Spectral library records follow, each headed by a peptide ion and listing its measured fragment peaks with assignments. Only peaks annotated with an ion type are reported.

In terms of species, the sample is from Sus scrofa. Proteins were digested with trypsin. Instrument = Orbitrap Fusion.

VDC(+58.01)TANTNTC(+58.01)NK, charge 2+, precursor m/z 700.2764
{923.402, 100} y8
{852.363, 83} y7
{215.105, 58} b2
{1024.451, 57} y9
{1185.469, 52} y10
{738.320, 50} y6
{637.270, 39} y5
{187.110, 36} a2
{523.225, 34} y4
{129.104, 32} y1-H2O
{422.176, 30} y3
{906.372, 25} y8-NH3
{261.160, 18} y2
{834.358, 17} y7-H2O
{147.114, 16} y1
{376.123, 13} b3
{1167.447, 12} y10-H2O
Confidence in the match: high, 99%

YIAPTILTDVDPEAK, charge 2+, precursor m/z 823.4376
{874.418, 100} y8
{987.501, 95} y9
{249.160, 94} a2
{1298.684, 92} y12
{444.246, 88} y4
{649.847, 71} y12++
{277.155, 65} b2
{1369.721, 47} y13
{1100.584, 31} y10
{773.368, 30} y7
{136.075, 29} imm(Y)
{685.365, 29} y13++
{1201.636, 28} y11
{641.354, 22} internal PTILTD
{348.192, 21} b3
{658.344, 18} y6
{312.192, 17} internal PTI
{559.276, 17} y5
{294.181, 16} internal PTI-H2O
{218.150, 14} y2
{199.108, 13} internal PT
{181.097, 8} internal PT-H2O
{383.228, 8} internal IAPT
{171.113, 7} internal PT-CO
{425.276, 7} internal PTIL
{252.135, 6} internal APT-H2O
{676.354, 6} y13-H2O++
{270.143, 5} internal APT
{640.838, 5} y12-H2O++
Confidence in the match: high, 99%

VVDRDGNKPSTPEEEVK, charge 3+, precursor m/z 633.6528
{1015.503, 100} y9
{884.467, 89} b8
{730.369, 88} y6
{585.305, 61} b5
{756.372, 56} b7
{918.449, 52} y8
{171.150, 39} a2
{246.183, 32} y2
{831.419, 27} y7
{485.194, 26} internal PEEE
{508.257, 25} y9++
{827.902, 24} b15++ 13C
{649.330, 19} y12-NH3++
{827.399, 18} b15++
{627.989, 17} precursor-NH3+++
{584.264, 15} internal PEEEV
{268.132, 15} internal PST-H2O
{491.266, 15} b9++
{185.094, 14} internal PS
{470.275, 12} b4
{199.146, 12} b2
{818.392, 12} b15-H2O++
{698.355, 11} b13++
{997.490, 10} y9-H2O
{286.142, 10} internal PST
{754.356, 9} b14-NH3++
{813.405, 9} y7-H2O
Confidence in the match: high, 99%